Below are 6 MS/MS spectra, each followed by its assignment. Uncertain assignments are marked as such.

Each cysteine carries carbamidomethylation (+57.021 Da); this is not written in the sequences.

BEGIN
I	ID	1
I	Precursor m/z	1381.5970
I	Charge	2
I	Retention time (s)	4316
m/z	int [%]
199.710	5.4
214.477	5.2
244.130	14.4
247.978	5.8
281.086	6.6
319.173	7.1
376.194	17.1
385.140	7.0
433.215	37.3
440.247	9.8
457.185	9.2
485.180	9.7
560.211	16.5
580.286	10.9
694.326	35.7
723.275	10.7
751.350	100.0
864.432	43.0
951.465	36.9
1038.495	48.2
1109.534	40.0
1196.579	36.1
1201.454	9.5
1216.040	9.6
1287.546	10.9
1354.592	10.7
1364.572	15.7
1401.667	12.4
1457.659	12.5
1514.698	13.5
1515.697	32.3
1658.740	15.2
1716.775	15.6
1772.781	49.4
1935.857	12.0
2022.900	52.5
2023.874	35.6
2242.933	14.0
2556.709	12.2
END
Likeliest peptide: GGGGSFGYSYGGGSGGGFSASSLGGGFGGGSRG (0.85); something else (0.15)
Precursor neutral mass: 2761.179 Da
Fragment assignments:
* 319.173 = y3
* 376.194 = y4
* 433.215 = y5
* 694.326 = y8
* 751.350 = y9
* 1287.546 = y30-NH3++
* 1457.659 = y17
* 1514.698 = y18
* 1658.740 = y20
* 1772.781 = y22
* 2242.933 = y26

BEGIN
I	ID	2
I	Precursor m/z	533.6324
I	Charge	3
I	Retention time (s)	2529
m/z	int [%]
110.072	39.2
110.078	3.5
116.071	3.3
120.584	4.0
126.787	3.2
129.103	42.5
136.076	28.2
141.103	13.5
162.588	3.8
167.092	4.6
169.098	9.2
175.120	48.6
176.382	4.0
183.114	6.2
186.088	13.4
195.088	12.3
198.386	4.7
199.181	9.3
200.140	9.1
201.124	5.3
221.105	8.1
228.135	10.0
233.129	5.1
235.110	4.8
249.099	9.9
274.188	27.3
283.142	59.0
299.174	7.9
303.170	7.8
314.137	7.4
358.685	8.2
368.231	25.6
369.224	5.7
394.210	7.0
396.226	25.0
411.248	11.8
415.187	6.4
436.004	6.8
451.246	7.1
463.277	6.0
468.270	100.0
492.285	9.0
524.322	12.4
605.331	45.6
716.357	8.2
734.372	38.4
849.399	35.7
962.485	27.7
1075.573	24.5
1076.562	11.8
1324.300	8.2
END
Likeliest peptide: KPANILLDEHGHVR (0.98)
Precursor neutral mass: 1597.875 Da
Fragment assignments:
* 110.072 = H immonium
* 141.103 = internal-PA-CO
* 167.092 = internal-HG-CO
* 169.098 = internal-PA
* 175.120 = y1
* 186.088 = internal-AN
* 195.088 = internal-HG
* 200.140 = internal-NI-CO
* 228.135 = internal-NI
* 274.188 = y2
* 283.142 = internal-PAN
* 299.174 = internal-ANI
* 303.170 = y5++
* 358.685 = y6-H2O++
* 394.210 = b4-NH3
* 396.226 = internal-PANI
* 411.248 = y3
* 451.246 = y4-NH3
* 468.270 = y4
* 524.322 = b5
* 605.331 = y5
* 716.357 = y6-H2O
* 734.372 = y6
* 849.399 = y7
* 962.485 = y8
* 1075.573 = y9

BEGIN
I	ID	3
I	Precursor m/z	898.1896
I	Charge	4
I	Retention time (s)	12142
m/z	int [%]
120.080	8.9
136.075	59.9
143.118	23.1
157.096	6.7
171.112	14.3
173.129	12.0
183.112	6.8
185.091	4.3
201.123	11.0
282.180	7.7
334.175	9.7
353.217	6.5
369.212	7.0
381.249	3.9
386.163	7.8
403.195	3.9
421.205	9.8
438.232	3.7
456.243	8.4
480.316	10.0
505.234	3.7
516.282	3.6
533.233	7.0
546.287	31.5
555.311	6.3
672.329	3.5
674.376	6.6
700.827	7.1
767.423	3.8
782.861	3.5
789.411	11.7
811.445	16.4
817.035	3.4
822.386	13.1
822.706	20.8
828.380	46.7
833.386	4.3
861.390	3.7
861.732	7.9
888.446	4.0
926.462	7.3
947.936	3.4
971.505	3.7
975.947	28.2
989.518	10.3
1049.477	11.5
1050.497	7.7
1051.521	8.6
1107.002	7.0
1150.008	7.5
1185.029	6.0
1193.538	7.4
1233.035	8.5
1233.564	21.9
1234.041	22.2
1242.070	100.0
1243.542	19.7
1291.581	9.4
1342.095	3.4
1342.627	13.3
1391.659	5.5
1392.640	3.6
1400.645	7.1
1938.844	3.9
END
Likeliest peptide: GLYSLSSVVTVPSSNFGTQTYTCNVDHKPSNTK picked at isotope +1 (0.90)
Precursor neutral mass: 3588.729 Da (M+1 peak)
Fragment assignments:
* 120.080 = F immonium
* 136.075 = Y immonium
* 143.118 = a2
* 157.096 = internal-PS-CO
* 171.112 = b2
* 173.129 = internal-SL-CO
* 183.112 = internal-SL-H2O
* 185.091 = internal-PS
* 201.123 = internal-SL
* 334.175 = b3
* 386.163 = internal-PSSN
* 403.195 = b4-H2O
* 421.205 = b4
* 516.282 = b5-H2O
* 533.233 = internal-PSSNF
* 546.287 = y5
* 674.376 = y6
* 700.827 = y12++
* 789.411 = b8-H2O
* 811.445 = y7
* 828.380 = y22+++
* 861.390 = y23+++
* 861.732 = y23+++ isotope
* 926.462 = y8
* 975.947 = y17++
* 989.518 = b10-H2O
* 1049.477 = y18++
* 1150.008 = y20++
* 1185.029 = y21-NH3++
* 1193.538 = y21++
* 1233.035 = y22-H2O++
* 1233.564 = y22-NH3++
* 1242.070 = y22++
* 1291.581 = y23++
* 1342.095 = y24++
* 1391.659 = y25++
* 1400.645 = y12

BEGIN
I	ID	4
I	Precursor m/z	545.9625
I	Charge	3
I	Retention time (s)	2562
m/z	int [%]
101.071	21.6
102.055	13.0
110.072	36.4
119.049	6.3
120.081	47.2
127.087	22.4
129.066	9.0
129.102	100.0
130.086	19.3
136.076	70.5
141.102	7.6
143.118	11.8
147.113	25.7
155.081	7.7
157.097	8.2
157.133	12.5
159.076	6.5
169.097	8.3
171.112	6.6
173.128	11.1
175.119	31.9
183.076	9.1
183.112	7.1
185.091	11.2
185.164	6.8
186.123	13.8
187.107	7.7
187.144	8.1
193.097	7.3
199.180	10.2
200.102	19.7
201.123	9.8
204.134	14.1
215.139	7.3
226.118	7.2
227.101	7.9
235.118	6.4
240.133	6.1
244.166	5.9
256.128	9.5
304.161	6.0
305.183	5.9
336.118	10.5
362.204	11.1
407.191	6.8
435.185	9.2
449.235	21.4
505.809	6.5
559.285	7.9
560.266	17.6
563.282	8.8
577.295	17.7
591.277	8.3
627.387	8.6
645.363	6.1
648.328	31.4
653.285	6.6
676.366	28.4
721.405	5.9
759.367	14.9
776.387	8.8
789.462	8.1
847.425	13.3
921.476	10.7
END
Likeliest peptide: IKGYDVIAQAQSGTGK (0.99)
Precursor neutral mass: 1634.866 Da
Fragment assignments:
* 101.071 = Q immonium
* 129.102 = y1-H2O
* 130.086 = y1-NH3
* 136.076 = Y immonium
* 141.102 = b3-H2O++
* 147.113 = y1
* 186.123 = y2-H2O
* 187.107 = y2-NH3
* 204.134 = y2
* 305.183 = y3
* 336.118 = internal-GYD
* 362.204 = y4
* 435.185 = internal-GYDV
* 449.235 = y5
* 559.285 = b5-H2O
* 560.266 = b5-NH3
* 577.295 = b5
* 648.328 = y7
* 676.366 = b6
* 759.367 = y8-NH3
* 776.387 = y8
* 789.462 = b7
* 847.425 = y9

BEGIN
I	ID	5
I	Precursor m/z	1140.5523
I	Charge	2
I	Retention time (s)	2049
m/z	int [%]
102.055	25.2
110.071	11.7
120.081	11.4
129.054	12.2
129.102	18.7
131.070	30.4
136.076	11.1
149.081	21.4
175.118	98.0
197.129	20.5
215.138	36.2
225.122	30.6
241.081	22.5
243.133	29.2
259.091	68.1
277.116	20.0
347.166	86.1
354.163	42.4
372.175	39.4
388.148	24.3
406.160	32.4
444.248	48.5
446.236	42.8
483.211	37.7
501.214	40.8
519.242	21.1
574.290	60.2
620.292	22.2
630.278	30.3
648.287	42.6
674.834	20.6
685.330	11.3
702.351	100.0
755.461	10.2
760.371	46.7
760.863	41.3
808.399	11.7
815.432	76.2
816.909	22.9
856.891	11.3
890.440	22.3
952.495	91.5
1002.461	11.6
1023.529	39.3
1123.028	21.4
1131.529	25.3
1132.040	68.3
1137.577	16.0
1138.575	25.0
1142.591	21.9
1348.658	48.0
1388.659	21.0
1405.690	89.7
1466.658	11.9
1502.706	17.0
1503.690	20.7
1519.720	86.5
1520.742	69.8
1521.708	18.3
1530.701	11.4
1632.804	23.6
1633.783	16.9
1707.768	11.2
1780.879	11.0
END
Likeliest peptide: ELEEFINGPNNAHIQQVGDR (0.99)
Precursor neutral mass: 2279.090 Da
Fragment assignments:
* 102.055 = a1
* 110.071 = H immonium
* 120.081 = F immonium
* 175.118 = y1
* 215.138 = a2
* 225.122 = b2-H2O
* 241.081 = internal-EE-H2O
* 243.133 = b2
* 259.091 = internal-EE
* 277.116 = internal-EF
* 347.166 = y3
* 354.163 = b3-H2O
* 372.175 = b3
* 388.148 = internal-EEF-H2O
* 406.160 = internal-EEF
* 446.236 = y4
* 483.211 = b4-H2O
* 501.214 = b4
* 519.242 = internal-LEEF
* 574.290 = y5
* 620.292 = a5
* 630.278 = b5-H2O
* 648.287 = b5
* 674.834 = y12++
* 685.330 = y6-NH3
* 702.351 = y6
* 760.371 = y14++
* 808.399 = y15-NH3++
* 815.432 = y7
* 816.909 = y15++
* 890.440 = y16++
* 952.495 = y8
* 1023.529 = y9
* 1131.529 = p-H2O++
* 1132.040 = p-NH3++
* 1137.577 = y10
* 1348.658 = y12
* 1388.659 = y13-NH3
* 1405.690 = y13
* 1502.706 = y14-NH3
* 1519.720 = y14
* 1632.804 = y15

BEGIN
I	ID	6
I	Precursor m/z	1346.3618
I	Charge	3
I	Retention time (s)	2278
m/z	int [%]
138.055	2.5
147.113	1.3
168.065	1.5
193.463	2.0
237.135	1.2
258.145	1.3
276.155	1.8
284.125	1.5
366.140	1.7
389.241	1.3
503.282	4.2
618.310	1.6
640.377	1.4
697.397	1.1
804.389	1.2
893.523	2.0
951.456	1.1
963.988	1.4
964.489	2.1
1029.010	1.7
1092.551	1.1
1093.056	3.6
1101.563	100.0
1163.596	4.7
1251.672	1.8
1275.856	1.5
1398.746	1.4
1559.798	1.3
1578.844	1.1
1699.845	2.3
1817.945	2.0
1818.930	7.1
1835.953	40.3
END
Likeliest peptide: LKLLDNWDSVTSTFSKLREQLGPVTQEFWDNLEK (0.60); something else (0.40)
Precursor neutral mass: 4036.064 Da
Fragment assignments:
* 147.113 = y1
* 258.145 = y2-H2O
* 276.155 = y2
* 389.241 = y3
* 503.282 = y4
* 618.310 = y5
* 804.389 = y6
* 951.456 = y7
* 1092.551 = y18-H2O++
* 1093.056 = y18-NH3++
* 1101.563 = y18++
* 1817.945 = b16-H2O
* 1818.930 = b16-NH3
* 1835.953 = b16

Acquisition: The sample was prepared from Homo sapiens. The experiment used HCD for fragmentation.